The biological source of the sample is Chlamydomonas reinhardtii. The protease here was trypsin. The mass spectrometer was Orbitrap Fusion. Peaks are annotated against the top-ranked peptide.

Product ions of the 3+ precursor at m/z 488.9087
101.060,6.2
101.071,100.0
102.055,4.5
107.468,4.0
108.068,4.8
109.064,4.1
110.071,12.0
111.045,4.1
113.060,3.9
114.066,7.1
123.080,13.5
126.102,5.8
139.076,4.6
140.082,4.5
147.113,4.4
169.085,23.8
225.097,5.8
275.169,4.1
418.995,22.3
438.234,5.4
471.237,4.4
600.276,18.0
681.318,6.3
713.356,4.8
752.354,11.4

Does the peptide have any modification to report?
Nope.

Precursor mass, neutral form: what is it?
Result 1463.704 Da; calc: (m/z − 1.00728) × 3.

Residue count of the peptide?
13 residues long.

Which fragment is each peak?
147.11	y1
275.17	y3
438.23	y4
681.32	y6
752.35	y7
225.10	b2
471.24	b4
600.28	b5
713.36	b6
102.06	immonium E
110.07	immonium H

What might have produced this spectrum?
HSFVEIANEYGAK
Chance of being right: 0.99
Close rivals: -

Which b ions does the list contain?
b2, b4, b5 and b6.

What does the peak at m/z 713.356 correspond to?
m/z 713.356 is identified as b6, representing the first 6 residues (HSFVEI), charge 1+.